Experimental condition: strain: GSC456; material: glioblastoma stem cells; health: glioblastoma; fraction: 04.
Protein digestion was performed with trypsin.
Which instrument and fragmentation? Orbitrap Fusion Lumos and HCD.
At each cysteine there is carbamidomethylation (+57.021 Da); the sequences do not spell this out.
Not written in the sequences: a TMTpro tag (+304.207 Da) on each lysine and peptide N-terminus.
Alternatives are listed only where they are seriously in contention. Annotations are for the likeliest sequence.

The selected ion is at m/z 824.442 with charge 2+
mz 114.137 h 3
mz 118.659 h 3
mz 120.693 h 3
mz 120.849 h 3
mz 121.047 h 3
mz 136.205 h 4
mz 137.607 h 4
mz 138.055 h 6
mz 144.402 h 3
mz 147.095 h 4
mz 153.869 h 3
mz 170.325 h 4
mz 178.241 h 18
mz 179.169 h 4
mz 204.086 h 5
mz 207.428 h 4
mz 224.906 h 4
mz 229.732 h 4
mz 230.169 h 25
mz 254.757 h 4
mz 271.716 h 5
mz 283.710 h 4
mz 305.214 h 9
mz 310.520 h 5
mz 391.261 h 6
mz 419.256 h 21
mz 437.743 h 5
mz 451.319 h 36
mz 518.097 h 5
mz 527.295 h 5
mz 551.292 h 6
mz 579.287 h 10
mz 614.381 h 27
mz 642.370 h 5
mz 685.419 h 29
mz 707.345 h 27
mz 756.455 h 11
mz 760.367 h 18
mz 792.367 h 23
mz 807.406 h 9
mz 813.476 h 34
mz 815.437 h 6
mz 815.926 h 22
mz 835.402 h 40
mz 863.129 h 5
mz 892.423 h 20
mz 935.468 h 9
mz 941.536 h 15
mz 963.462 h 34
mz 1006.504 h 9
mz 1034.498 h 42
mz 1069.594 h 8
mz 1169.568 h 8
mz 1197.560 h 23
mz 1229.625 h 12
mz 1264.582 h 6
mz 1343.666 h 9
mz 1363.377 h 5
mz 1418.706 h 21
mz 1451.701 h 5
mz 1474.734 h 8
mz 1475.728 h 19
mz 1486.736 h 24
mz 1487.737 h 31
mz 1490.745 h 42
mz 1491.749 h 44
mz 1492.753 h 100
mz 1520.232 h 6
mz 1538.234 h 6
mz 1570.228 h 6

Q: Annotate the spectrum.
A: 451.319: y1 +K, 614.381: y2 +Y, 685.419: y3 +A, 756.455: y4 +A, 813.476: y5 +G, 941.536: y6 +Q, 1069.594: y7 +Q, 1229.625: y8 +C, 419.256: b1 +N, 579.287: b2 +C, 707.345: b3 +Q, 835.402: b4 +Q, 892.423: b5 +G, 963.462: b6 +A, 1034.498: b7 +A, 1197.560: b8 +Y, 391.261: a1, 551.292: a2, 807.406: a4, 935.468: a6, 1006.504: a7, 1169.568: a8, 815.437: p-H2O++, 815.926: p-NH3++, 305.214: whole tag

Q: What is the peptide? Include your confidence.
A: NCQQGAAYK
Confidence: 99%